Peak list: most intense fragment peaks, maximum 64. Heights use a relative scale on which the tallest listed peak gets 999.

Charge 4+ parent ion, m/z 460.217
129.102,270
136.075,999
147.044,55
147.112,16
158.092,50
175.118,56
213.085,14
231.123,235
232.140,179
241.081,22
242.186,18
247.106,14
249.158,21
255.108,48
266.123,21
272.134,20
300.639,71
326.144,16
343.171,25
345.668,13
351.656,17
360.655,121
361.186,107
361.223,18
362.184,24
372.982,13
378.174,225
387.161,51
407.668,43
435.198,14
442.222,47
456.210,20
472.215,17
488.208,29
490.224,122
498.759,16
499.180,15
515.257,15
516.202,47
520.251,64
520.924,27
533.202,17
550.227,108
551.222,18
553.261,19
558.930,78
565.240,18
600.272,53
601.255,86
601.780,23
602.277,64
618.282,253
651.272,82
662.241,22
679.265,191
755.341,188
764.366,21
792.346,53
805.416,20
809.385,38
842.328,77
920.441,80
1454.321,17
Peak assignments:
* 175.118 = y1+
* 232.140 = y2+
* 490.224 = y4+
* 618.282 = y5+
* 755.341 = y6+
* 378.174 = y6++
* 442.222 = y7++
* 498.759 = y8++
* 558.930 = y13+++
* 435.198 = b3+
* 550.227 = b4+
* 679.265 = b5+
* 842.328 = b6+
* 158.092 = y1-NH3+
* 343.171 = y3-H2O+
* 472.215 = y4-H2O+
* 600.272 = y5-H2O+
* 601.255 = y5-NH3+
* 300.639 = y5-H2O++
* 533.202 = b4-NH3+
* 662.241 = b5-NH3+
* 601.780 = b9-H2O++
* 602.277 = b9-NH3++
* 651.272 = a5+
* 242.186 = internal LK
* 266.123 = internal HQ
* 272.134 = internal DR
* 387.161 = internal DRD
* 516.202 = internal DRDE
* 136.075 = imm. Y
Top candidate: YDRDEYLKHQEEGR - 0.99
Elemental formula: C78H116N24O28 | Theoretical neutral mass: 1836.8391 Da | Share of listed intensity explained: 68% | Cleavages seen: 11 of 13 | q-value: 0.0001 | Measured neutral mass: 1836.839 Da | Order not fixed by the main ion series: D2-R3

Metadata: The study covers Aedes aegypti and Dengue virus. Enzyme used for proteolysis: trypsin.